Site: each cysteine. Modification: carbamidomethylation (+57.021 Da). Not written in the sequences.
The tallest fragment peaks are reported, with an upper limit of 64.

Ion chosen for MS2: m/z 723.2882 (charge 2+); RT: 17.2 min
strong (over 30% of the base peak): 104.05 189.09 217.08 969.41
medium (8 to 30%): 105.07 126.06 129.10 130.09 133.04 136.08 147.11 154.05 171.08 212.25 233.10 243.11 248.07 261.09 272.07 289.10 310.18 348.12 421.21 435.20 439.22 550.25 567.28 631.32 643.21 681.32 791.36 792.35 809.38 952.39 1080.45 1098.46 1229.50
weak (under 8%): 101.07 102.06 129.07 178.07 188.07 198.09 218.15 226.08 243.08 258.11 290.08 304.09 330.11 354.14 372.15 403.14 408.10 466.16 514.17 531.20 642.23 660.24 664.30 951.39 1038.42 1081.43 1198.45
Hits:
- SEMECQNQEYK - 0.99
Chemical formula: C57H88N16O24S2; Calculated mass: 1444.5599 Da; Explained intensity: 76%; Backbone bonds with an ion: 9 of 10; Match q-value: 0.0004; Protein's organism: Homo sapiens; Neutral mass: 1444.562 Da; Order taken from the database: S1-E2
Labelled peaks:
m/z 101.07: Imm-Q
m/z 102.06: Imm-E
m/z 104.05: Imm-M
m/z 129.10: y1-H2O
m/z 130.09: y1-NH3
m/z 133.04: Imm-C(cam)
m/z 136.08: Imm-Y
m/z 147.11: y1
m/z 189.09: a2
m/z 217.08: b2
m/z 233.10: int. EM-CO
m/z 243.08: int. EM-H2O
m/z 243.11: int. QN
m/z 258.11: int. QE
m/z 261.09: int. EM
m/z 272.07: int. EC-H2O
m/z 289.10: int. CQ
m/z 290.08: int. EC
m/z 310.18: y2
m/z 330.11: b3-H2O
m/z 348.12: b3
m/z 354.14: int. NQE-H2O
m/z 372.15: int. NQE
m/z 403.14: int. CQN
m/z 421.21: y3-H2O
m/z 439.22: y3
m/z 531.20: int. CQNQ
m/z 550.25: y4-NH3
m/z 567.28: y4
m/z 664.30: y5-NH3
m/z 681.32: y5
m/z 792.35: y6-NH3
m/z 809.38: y6
m/z 952.39: y7-NH3
m/z 969.41: y7
m/z 1080.45: y8-H2O
m/z 1081.43: y8-NH3
m/z 1098.46: y8
m/z 1229.50: y9
Another precursor seems to contribute: SCCSCCPVGCAK, 2+, precursor 723.26. Ions: y2 218.15, b2 248.07, b3 408.10, y4 435.20, y6 631.32, y8 951.39, y9 1038.42, y10 1198.45

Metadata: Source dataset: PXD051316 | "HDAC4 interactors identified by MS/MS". Sample organism: Homo sapiens. The study investigates how HDAC4 forms a complex with HDAC1/HDAC2 to deacetylate H2BK120 and support homologous recombination DNA repair, and how HDAC4 degradation contributes to senescence. For interactor discovery, GFP-tagged HDAC4 was pulled down from leiomyosarcoma cell lysates with GFP-Trap beads (V5-Trap beads as control) and the co-purified proteins were identified by LC-MS/MS. Experimental condition: strain: SK-LMS-1; material: cell lysate; genotype: HDAC4-GFP expression; treatment: HDAC4-GFP pull-down (GFP-Trap beads); extract: immunoprecipitate, in-gel trypsin digest; method: nano LC-MS/MS, Top20 data-dependent acquisition. Digestion protease: trypsin. The spectra were recorded with HCD fragmentation.